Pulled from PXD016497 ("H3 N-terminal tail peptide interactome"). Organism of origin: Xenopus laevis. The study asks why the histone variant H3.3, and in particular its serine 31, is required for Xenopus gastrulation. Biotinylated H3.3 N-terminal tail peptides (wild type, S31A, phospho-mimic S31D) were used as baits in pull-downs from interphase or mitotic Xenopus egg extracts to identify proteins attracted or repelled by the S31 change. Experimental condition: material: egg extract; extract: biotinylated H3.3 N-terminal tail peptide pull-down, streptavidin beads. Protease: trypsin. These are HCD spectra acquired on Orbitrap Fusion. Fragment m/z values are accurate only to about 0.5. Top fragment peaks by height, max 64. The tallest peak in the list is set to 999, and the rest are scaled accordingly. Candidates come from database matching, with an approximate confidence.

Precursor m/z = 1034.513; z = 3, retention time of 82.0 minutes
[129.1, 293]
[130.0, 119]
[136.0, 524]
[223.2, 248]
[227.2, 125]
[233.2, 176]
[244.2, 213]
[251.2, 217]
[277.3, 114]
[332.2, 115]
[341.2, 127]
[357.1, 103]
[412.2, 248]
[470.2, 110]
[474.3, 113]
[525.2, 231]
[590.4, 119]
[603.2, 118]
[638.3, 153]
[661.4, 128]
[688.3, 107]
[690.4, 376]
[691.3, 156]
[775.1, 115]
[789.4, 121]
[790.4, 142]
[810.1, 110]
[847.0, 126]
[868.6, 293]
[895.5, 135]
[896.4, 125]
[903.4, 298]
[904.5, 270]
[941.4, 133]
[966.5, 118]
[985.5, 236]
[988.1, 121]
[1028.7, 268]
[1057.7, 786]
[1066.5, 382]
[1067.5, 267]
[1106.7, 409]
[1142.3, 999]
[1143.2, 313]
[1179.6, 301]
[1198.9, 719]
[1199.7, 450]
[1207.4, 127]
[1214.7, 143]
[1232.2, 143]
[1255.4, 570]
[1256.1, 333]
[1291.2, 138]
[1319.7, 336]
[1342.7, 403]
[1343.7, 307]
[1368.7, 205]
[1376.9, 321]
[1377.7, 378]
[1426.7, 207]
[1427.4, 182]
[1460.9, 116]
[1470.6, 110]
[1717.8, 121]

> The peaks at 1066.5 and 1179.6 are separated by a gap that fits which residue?
The gap is 113.1, which matches leucine or isoleucine (L/I), residue mass 113.1.

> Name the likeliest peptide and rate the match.
YSVDGALLAVGSHDNFIYLYNVSENGRK
Match confidence: 0.99
Runners-up: none

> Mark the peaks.
ion	m/z
y20 2+	1142.3
y21 2+	1198.9
y22 2+	1255.4
Y immonium	136.0
y19 2+	1106.7
y11	1342.7
y9	1066.5
y6	690.4
y25 2+	1376.9
y11 13C	1343.7
y10	1179.6
y8	903.4
y1-H2O	129.1
y9 13C	1067.5
a2	223.2
y16 2+	985.5
b2	251.2
y26 2+	1426.7
b4 2+ or b2-H2O	233.2
y6 13C	691.3
y7	789.4
y10 2+	590.4
y5	603.2
y27-H2O 2+	1460.9
b3-H2O	332.2
y4	474.3
b7-H2O	688.3

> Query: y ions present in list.
y4, y5, y6, y7, y8, y9, y10, y11, y16, y19, y20, y21, y22, y25 and y26.

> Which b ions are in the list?
b2.